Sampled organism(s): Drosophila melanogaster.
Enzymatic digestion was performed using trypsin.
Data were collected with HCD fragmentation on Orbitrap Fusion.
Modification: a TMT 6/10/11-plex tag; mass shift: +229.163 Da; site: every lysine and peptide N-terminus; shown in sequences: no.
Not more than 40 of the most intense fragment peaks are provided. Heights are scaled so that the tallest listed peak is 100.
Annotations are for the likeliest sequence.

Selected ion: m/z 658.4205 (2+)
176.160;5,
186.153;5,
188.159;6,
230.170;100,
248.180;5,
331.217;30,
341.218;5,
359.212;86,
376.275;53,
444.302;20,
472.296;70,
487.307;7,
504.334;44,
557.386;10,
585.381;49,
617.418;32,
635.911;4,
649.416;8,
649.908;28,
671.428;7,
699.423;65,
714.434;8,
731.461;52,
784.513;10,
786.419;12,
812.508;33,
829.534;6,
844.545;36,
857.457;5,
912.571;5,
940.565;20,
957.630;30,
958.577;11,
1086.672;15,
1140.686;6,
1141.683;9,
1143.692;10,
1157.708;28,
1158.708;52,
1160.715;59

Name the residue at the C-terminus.
That is lysine (K).

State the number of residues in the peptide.
7 residues long.

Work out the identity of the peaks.
mz,ion
376.275,y1 +K
504.334,y2 +Q
617.418,y3 +L
731.461,y4 +N
844.545,y5 +L
957.630,y6 +L
359.212,b1 +E
472.296,b2 +L
585.381,b3 +L
699.423,b4 +N
812.508,b5 +L
940.565,b6 +Q
487.307,y2-NH3
714.434,y4-NH3
331.217,a1
444.302,a2
557.386,a3
671.428,a4
784.513,a5
912.571,a6
649.416,precursor-H2O²⁺
649.908,precursor-NH3²⁺
341.218,internal-LLN
230.170,cleaved tag

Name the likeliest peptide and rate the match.
ELLNLQK
Reliability: high

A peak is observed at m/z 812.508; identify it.
At m/z 812.508: b5, corresponding to the first 5 residues (ELLNL), charge 1+.

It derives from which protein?
Ryanodine receptor (RyR, Q24498), residues 4145 to 4151 (shared; other genes: 1).